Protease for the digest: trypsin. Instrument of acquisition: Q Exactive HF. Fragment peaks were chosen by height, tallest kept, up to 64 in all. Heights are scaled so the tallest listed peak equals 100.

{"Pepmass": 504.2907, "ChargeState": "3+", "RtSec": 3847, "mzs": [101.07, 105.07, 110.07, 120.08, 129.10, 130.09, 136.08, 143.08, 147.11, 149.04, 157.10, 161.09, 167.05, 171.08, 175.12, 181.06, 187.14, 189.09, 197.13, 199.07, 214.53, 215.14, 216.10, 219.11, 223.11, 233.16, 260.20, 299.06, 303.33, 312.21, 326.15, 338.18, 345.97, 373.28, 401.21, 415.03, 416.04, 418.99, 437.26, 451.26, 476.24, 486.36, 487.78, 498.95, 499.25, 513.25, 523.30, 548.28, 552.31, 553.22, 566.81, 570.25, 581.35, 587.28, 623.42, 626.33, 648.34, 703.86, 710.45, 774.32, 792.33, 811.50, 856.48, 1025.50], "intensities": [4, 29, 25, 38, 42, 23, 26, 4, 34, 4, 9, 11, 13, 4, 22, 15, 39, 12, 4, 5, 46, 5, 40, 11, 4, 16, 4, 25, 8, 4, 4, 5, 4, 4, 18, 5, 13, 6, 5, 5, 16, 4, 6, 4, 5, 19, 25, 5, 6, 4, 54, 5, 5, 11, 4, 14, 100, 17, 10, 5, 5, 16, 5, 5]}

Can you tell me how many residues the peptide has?
Number of residues: 13.

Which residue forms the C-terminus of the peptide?
Lysine [K].

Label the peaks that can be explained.
147.11: y1 +K, 260.20: y2 +I, 373.28: y3 +L, 187.14: y3^2, 486.36: y4 +I, 623.42: y5 +H, 312.21: y5^2, 710.45: y6 +S, 811.50: y7 +T, 587.28: b5, 1025.50: b9, 513.25: b9^2, 129.10: y1-H2O, 130.09: y1-NH3, 171.08: b3-NH3^2, 570.25: b5-NH3, 326.15: int. TSH, 338.18: int. SHI, 451.26: int. SHIL, 101.07: imm. Q, 110.07: imm. H

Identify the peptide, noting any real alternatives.
KDNTQITSHILIK
Reliability: 99%
Could also be: none

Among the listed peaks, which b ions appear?
b5 and b9.

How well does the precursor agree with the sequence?
The theoretical value, m/z 504.2911, yields a relative error of -0.8 ppm.

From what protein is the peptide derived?
Beta sliding clamp (dnaN, B9L736, Nautilia profundicola), residues 24 to 36.

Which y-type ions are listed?
y1, y2, y3, y4, y5, y6 and y7.